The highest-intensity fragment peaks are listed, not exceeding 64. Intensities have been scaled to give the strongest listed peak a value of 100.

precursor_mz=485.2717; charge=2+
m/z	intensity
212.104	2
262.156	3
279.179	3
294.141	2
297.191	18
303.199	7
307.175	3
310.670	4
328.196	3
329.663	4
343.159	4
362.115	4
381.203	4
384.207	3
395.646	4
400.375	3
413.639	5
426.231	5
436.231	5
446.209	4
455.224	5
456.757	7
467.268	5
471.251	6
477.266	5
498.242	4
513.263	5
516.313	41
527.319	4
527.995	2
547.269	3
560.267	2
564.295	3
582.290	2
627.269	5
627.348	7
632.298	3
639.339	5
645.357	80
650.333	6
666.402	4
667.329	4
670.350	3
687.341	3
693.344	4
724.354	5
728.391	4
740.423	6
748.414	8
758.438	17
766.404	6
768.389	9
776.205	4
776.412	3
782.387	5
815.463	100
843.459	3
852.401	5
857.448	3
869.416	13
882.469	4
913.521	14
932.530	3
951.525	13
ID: GPGLEGGVVGK, 0.99
Modified residues: none; Chemical formula: C42H72N12O14; Share of listed intensity explained: 54%; Bonds covered: 7 of 10; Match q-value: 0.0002; Protein: Filamin-A (FLNA, P21333); Residues: 583-593; Measured neutral mass: 968.529 Da; Peptide ends: one end was not made by the enzyme
Assigned peaks: 212.104 [b3+]; 303.199 [y3+]; 307.175 [b4-H2O+]; 343.159 [internal EGGV]; 456.757 [y10++]; 516.313 [y6+]; 627.348 [y7-H2O+]; 639.339 [a8+]; 645.357 [y7+]; 667.329 [b8+]; 740.423 [y8-H2O+]; 758.438 [y8+]; 766.404 [b9+]; 815.463 [y9+]

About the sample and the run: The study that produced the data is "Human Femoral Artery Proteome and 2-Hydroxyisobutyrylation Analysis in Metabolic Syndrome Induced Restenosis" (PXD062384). Organism: Homo sapiens. Peptides were produced with trypsin as the protease. MS instrument: timsTOF Pro. These are deconvoluted peaks, so an ion of higher charge, the precursor included, can appear at its 1+ m/z.